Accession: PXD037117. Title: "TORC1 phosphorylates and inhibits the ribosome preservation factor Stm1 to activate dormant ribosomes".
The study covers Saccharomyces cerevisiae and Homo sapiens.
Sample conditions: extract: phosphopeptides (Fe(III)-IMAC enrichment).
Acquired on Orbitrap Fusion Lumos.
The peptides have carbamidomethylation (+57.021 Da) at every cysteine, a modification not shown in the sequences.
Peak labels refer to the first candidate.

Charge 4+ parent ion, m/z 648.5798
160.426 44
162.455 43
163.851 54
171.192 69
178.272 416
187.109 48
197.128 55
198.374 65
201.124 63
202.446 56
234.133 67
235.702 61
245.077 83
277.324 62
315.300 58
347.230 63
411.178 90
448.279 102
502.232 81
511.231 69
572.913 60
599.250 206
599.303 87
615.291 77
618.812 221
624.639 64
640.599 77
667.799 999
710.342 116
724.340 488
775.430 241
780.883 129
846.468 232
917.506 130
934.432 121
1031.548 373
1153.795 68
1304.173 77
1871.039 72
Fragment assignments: int. LS 201.124 | y3 347.230 | b6^2 411.178 | y4 448.279 | b8-18^2 502.232 | b8^2 511.231 | b11-98^2 618.812 | b11^2 667.799 | b12^2 724.340 | y7 775.430 | b13^2 780.883 | y8 846.468 | y9 917.506 | b7 934.432 | y10 1031.548
Top candidate: RQT(ph)FHALSPTDLINAANNVTLSK
Conf.: favoured, 70%
Also possible: RQTFHALS(ph)PTDLINAANNVTLSK - outside chance, 30%
Measured neutral mass: 2590.290 Da